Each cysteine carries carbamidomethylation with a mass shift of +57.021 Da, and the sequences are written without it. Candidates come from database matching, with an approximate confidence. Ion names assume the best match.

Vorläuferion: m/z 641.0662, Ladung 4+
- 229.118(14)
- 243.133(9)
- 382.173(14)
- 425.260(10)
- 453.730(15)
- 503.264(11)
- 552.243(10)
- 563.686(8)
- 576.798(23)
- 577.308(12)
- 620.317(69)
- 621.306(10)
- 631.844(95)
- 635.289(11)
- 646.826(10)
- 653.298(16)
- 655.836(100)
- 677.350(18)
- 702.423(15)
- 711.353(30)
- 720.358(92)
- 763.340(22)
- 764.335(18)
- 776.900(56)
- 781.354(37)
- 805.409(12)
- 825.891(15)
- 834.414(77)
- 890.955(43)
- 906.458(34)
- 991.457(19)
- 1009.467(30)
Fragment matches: 425.260 y_3 +IHR, 677.350 y_5 +HD, 805.409 y_6 +Q, 906.458 y_7 +T, 453.730 y_7++, 503.264 y_8++ +V, 576.798 y_9++ +F, 620.317 y_10++ +S, 655.836 y_11++ +A, 720.358 y_12++ +E, 776.900 y_13++ +L, 834.414 y_14++ +D, 890.955 y_15++ +L, 552.243 b_4, 653.298 b_5 +T, 781.354 b_6 +Q, 1009.467 b_8 +LD, 646.826 y_11-H2O++, 711.353 y_12-H2O++, 635.289 b_5-H2O, 763.340 b_6-H2O, 764.335 b_6-NH3, 991.457 b_8-H2O, 229.118 internal LD, 243.133 internal LE
Assignment: QFEFTQLDLEASFVTQHDIHR
Posterior probability: 99%
Close rivals: none found
PTMs: none; Elemental formula: C115H169N31O36; Calculated mass: 2560.2347 Da; Mass error: +0.4 ppm; Cleavages seen: 14 of 20; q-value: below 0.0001; Protein's organism: Ferrimicrobium acidiphilum; Measured neutral mass: 2560.236 Da; Residues whose order the peaks leave open: Q1-F4, H17-D18, I19-R21

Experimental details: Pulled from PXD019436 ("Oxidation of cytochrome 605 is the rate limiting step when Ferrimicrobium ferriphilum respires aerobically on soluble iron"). The sample under study is from Ferrimicrobium acidiphilum DSM 19497. Recorded for this sample: strain: DSM 19497; material: cells. enzyme=trypsin. Instrument and fragmentation method: Orbitrap Fusion, HCD.